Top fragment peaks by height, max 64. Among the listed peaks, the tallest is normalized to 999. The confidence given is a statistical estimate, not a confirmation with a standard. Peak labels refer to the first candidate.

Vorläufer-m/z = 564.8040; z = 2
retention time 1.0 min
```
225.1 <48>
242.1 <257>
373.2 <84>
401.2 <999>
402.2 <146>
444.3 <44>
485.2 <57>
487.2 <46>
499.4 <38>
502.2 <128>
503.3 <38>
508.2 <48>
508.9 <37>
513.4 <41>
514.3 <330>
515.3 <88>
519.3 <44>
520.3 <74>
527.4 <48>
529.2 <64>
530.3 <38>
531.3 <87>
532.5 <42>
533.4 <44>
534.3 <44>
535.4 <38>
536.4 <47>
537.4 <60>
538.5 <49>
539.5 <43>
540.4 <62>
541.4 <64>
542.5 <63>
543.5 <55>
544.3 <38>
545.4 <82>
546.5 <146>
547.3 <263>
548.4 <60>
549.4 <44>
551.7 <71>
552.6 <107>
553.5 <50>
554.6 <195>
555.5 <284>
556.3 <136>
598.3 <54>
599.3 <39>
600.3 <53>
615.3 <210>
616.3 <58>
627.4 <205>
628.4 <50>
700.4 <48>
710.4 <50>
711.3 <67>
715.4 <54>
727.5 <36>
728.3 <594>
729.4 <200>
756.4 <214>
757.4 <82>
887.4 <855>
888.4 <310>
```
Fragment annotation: b2-17 = 225.1; b2 = 242.1; b3 = 373.2; y3 = 401.2; y3 13C = 402.2; b4-17 = 485.2; b4 = 502.2; b4 13C = 503.3; y8^2 = 508.2; y4 = 514.3; y4 13C = 515.3; b5-17 = 598.3; b5 = 615.3; b5 13C = 616.3; y5 = 627.4; y5 13C = 628.4; a6 = 700.4; b6-18 = 710.4; b6-17 = 711.3; b6 = 728.3; b6 13C = 729.4; y6 = 756.4; y6 13C = 757.4; y7 = 887.4; y7 13C = 888.4
Putative peptide: LQMELLPER
Certainty: 0.50
Close rivals: LQMELIPER (0.50)
I/L variants: identical fragment masses.

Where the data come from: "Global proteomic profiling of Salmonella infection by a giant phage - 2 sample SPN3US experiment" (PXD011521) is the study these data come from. Protease for the digest: trypsin. The instrument used was LTQ Orbitrap Velos. Fragments were measured at unit resolution, so match them within 0.5 m/z.